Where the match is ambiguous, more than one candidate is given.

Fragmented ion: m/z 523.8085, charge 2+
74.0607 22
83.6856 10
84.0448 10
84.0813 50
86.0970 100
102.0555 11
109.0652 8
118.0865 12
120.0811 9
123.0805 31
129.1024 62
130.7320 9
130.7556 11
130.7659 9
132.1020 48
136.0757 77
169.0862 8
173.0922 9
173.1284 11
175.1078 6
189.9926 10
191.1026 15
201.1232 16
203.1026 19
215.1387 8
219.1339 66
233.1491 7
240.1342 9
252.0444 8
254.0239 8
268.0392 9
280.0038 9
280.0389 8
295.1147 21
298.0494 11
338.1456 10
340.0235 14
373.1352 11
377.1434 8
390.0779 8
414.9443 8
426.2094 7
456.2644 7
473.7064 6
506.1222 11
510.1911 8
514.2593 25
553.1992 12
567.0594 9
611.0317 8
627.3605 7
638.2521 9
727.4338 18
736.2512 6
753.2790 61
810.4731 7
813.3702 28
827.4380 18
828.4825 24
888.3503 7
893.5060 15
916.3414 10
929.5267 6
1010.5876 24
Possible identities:
1. KEKELVTTV (good, 90%)
Modifications: none
Chemical formula: C46H83N11O16
Calculated monoisotopic mass: 1045.6019 Da
Precursor mass error: +0.5 ppm
Share of listed intensity explained: 32%
Backbone bonds with an ion: 3 of 8
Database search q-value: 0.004
Residues whose order the peaks leave open: K1-V6
Interpreted peaks: 74.0607 (immonium T), 84.0448 (immonium E-18), 84.0813 (immonium K-17), 86.0970 (immonium L/I), 102.0555 (immonium E), 118.0865 (y1), 201.1232 (y2-18), 219.1339 (y2), 240.1342 (b2-18), 456.2644 (b8-18^2+), 727.4338 (b6), 810.4731 (b7-18), 828.4825 (b7), 929.5267 (b8)
Likely interfering peptide: AEHGDQDYI, charge 2, m/z 524.22; its peaks: 132.1020 (y1), 338.1456 (b3), 510.1911 (b5), 638.2521 (b6), 753.2790 (b7), 916.3414 (b8)

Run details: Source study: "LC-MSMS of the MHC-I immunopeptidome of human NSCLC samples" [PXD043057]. The sample was taken from Homo sapiens. The peptides were analyzed without enzymatic digestion. Instrument for these spectra: orbitrap.